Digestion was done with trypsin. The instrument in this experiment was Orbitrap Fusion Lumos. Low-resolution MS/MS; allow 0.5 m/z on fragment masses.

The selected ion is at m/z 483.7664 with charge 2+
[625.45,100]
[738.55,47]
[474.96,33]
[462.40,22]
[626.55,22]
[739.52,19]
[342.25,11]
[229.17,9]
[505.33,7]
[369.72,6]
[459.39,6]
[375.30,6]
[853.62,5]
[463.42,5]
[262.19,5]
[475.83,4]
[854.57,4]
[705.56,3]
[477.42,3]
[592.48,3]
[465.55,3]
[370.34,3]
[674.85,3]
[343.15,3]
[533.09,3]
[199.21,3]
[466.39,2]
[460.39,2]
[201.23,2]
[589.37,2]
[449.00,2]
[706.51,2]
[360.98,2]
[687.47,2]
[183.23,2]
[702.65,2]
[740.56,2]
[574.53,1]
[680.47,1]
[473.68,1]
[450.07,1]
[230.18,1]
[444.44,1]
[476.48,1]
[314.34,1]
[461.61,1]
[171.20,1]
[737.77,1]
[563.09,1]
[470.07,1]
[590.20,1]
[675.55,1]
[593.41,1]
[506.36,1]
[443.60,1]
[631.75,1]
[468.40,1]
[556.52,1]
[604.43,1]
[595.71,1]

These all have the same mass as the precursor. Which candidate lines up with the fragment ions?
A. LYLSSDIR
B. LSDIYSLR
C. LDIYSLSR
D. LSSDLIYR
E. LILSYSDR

Option C: LDIYSLSR.

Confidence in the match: confident
Marked peaks: y2+ 262.19 | y3+ 375.30 | y4+ 462.40 | y5+ 625.45 | y6+ 738.55 | y7+ 853.62 | b2+ 229.17 | b3+ 342.25 | b4+ 505.33 | b5+ 592.48 | b6+ 705.56 | a2+ 201.23 | a4+ 477.42 | p-H2O++ 474.96 | y4+ isotope 463.42 | b4+ isotope 506.36 | b5+ isotope 593.41 | y5+ isotope 626.55 | b6+ isotope 706.51 | y6+ isotope 739.52 | y7+ isotope 854.57